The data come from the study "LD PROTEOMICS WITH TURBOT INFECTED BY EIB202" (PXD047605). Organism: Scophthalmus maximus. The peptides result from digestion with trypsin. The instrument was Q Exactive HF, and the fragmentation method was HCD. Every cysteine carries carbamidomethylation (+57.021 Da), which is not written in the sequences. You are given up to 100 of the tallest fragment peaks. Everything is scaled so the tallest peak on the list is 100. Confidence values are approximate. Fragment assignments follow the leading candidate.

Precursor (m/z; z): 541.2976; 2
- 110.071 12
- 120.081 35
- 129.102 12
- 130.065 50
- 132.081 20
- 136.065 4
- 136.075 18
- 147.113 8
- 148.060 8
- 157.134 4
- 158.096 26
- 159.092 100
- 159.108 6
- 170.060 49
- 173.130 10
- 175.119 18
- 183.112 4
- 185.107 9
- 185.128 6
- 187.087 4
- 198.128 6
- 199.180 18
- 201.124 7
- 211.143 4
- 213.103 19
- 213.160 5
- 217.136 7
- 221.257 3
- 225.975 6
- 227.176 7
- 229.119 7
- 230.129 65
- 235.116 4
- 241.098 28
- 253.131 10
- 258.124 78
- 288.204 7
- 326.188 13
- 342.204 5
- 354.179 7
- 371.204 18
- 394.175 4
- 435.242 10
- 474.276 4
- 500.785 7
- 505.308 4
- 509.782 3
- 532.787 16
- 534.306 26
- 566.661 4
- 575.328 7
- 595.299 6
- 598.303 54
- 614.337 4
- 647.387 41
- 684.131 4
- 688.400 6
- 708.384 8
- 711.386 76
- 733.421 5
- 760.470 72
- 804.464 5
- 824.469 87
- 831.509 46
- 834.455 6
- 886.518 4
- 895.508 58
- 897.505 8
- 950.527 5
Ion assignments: y1 +R at 175.119, y2 +I at 288.204, y3 +M[Oxidation] at 435.242, y4 +Y at 598.303, y5 +L at 711.386, y6 +L at 824.469, y7 +A at 895.508, b2 +WA at 258.124, b3 +L at 371.204, y4-CH4SO at 534.306, y5-CH4SO at 647.387, y6-CH4SO at 760.470, y7-CH4SO at 831.509, a2 at 230.129, prec-NH3++ at 532.787, AL-CO internal at 157.134, AL internal at 185.128, LL-CO internal at 199.180, LL internal at 227.176, imm(Y) at 136.075, imm(W) at 159.092
Possible sequences:
1) WALLYM[Oxidation]IR | 0.99
Modifications: oxidation on M6
Precursor mass error: +1.5 ppm
Matched intensity: 63%
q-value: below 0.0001
Neutral mass: 1080.581 Da